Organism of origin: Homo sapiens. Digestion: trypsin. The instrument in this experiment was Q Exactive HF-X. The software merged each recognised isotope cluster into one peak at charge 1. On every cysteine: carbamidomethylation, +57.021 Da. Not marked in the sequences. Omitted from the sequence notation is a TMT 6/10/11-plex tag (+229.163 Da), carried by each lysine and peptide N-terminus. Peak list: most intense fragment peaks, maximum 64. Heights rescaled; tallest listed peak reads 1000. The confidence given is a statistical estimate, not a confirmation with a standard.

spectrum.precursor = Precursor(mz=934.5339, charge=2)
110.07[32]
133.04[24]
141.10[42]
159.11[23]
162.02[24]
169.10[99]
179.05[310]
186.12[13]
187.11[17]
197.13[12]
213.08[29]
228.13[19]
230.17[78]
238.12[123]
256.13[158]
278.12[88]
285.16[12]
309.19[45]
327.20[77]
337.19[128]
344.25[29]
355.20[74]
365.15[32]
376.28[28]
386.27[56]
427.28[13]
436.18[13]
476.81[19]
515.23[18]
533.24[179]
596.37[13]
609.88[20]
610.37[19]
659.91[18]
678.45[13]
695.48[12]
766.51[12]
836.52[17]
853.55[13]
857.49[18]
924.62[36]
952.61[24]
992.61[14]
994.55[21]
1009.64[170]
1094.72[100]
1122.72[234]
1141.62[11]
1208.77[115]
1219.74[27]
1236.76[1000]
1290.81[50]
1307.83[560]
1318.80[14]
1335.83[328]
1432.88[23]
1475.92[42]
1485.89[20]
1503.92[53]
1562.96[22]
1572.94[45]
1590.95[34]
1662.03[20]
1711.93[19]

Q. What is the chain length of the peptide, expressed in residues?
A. It contains 16 residues.

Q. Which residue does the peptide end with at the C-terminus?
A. C, that is, cysteine.

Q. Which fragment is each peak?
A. 179.05 (y1) | 278.12 (y2) | 365.15 (y3) | 436.18 (y4) | 533.24 (y5) | 386.27 (b1) | 695.48 (b4) | 766.51 (b5) | 853.55 (b6) | 952.61 (b7) | 1009.64 (b8) | 1122.72 (b9) | 1236.76 (b10) | 1335.83 (b11) | 1432.88 (b12) | 1503.92 (b13) | 1590.95 (b14) | 515.23 (y5-H2O) | 678.45 (b4-NH3) | 836.52 (b6-NH3) | 992.61 (b8-NH3) | 1219.74 (b10-NH3) | 609.88 (b10-H2O 2+) | 610.37 (b10-NH3 2+) | 1318.80 (b11-NH3) | 659.91 (b11-NH3 2+) | 1572.94 (b14-H2O) | 924.62 (a7) | 1094.72 (a9) | 1208.77 (a10) | 1307.83 (a11) | 1475.92 (a13) | 1562.96 (a14) | 141.10 (int. PA-CO) | 159.11 (int. SV-CO) | 169.10 (int. PA) | 187.11 (int. SV) | 197.13 (int. VP) | 228.13 (int. LN) | 238.12 (int. PAS-H2O) | 256.13 (int. PAS) | 285.16 (int. GLN) | 327.20 (int. LNV) | 355.20 (int. VPAS) | 133.04 (imm(C(cam))) | 230.17 (cleaved tag)

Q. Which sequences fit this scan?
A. RPLVASVGLNVPASVC (very strong, 99%)

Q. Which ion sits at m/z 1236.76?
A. The signal at m/z 1236.76 is annotated b10: the first 10 residues (RPLVASVGLN), charge 1+.

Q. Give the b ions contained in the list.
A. b1, b4, b5, b6, b7, b8, b9, b10, b11, b12, b13 and b14.